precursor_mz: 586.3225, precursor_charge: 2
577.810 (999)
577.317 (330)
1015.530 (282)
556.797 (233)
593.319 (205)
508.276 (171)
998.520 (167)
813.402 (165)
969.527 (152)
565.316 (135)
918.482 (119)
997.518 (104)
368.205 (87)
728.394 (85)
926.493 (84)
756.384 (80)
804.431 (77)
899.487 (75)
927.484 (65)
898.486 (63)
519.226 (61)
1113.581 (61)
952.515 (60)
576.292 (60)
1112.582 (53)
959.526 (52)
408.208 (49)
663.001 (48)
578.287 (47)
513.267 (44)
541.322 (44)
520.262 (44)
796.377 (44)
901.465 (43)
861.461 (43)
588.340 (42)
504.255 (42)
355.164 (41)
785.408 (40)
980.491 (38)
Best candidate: RPGGPQYGIAR
Estimated confidence: 99%
Mods: none
Monoisotopic mass: 1170.6258 Da
Precursor error: +4.0 ppm
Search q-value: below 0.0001
Taxon: Homo sapiens
Assignments: {"368.205": "b4", "508.276": "y10++", "576.292": "b6-NH3", "577.317": "parent-H2O++", "577.810": "parent-NH3++", "593.319": "b6", "756.384": "b7", "785.408": "a8", "796.377": "b8-NH3", "804.431": "y7", "813.402": "b8", "861.461": "y8", "901.465": "y9-NH3", "918.482": "y9", "926.493": "b9", "969.527": "a10", "980.491": "b10-NH3", "997.518": "b10", "998.520": "y10-NH3", "1015.530": "y10"}

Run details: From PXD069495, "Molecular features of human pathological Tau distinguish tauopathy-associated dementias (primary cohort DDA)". Source organism: Homo sapiens. Recorded for this sample: material: cerebral cortex; clinical group: Alzheimer disease; extract: sarkosyl-insoluble fraction. For digestion, trypsin was used. Mass spectrometer: timsTOF Pro.